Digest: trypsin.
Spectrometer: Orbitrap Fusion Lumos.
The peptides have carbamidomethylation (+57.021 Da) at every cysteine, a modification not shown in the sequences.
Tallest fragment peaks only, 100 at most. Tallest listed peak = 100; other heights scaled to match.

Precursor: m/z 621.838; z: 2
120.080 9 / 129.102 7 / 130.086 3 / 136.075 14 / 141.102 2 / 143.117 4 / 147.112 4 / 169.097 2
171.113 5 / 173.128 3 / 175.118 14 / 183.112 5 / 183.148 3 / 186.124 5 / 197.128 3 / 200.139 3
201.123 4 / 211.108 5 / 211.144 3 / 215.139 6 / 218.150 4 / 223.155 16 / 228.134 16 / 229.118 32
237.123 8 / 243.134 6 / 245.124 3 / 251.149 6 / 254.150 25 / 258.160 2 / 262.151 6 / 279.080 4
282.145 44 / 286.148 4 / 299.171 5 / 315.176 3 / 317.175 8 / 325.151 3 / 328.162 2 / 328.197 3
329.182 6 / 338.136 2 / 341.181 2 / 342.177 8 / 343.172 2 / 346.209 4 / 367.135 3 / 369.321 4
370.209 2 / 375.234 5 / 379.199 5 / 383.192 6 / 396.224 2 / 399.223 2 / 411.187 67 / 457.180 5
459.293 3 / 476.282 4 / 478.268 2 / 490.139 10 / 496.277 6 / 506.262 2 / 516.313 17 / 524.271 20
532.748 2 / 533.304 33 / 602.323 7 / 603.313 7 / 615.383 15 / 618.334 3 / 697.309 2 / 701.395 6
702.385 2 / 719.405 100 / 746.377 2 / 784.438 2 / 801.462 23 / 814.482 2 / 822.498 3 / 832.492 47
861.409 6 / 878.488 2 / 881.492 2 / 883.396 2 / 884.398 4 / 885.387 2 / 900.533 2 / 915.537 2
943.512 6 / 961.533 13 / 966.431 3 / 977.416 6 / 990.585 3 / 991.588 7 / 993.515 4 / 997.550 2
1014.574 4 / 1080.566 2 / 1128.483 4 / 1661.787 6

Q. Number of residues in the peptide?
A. It has 12 residues.

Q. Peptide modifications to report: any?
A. Yes, the following: cyclisation to pyroglutamate on the N-terminus.

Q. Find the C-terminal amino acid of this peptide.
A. The residue is arginine (R).

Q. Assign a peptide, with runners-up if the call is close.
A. {"[-17.0265]-QAVELVSGTISR": "98%"}

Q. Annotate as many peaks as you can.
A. 175.118 = y1 +R, 262.151 = y2 +S, 375.234 = y3 +I, 476.282 = y4 +T, 533.304 = y5 +G, 719.405 = y7 +VS, 832.492 = y8 +L, 961.533 = y9 +E, 282.145 = b3 +[-17.0265]-QAV, 411.187 = b4 +E, 524.271 = b5 +L, 245.124 = y2-NH3, 602.323 = y6-H2O, 603.313 = y6-NH3, 701.395 = y7-H2O, 814.482 = y8-H2O, 943.512 = y9-H2O, 506.262 = b5-H2O, 254.150 = a3, 383.192 = a4, 496.277 = a5, 143.117 = internal-AV-CO, 171.113 = internal-AV, 173.128 = internal-IS-CO, 183.112 = internal-IS-H2O, 197.128 = internal-TI-H2O, 201.123 = internal-IS, 211.108 = internal-VE-H2O, 215.139 = internal-TI, 229.118 = internal-VE, 243.134 = internal-EL

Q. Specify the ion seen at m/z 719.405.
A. m/z 719.405 is y7: the last 7 residues (VSGTISR), charge 1+.

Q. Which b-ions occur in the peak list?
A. b3, b4 and b5.

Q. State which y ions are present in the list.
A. y1, y2, y3, y4, y5, y7, y8 and y9.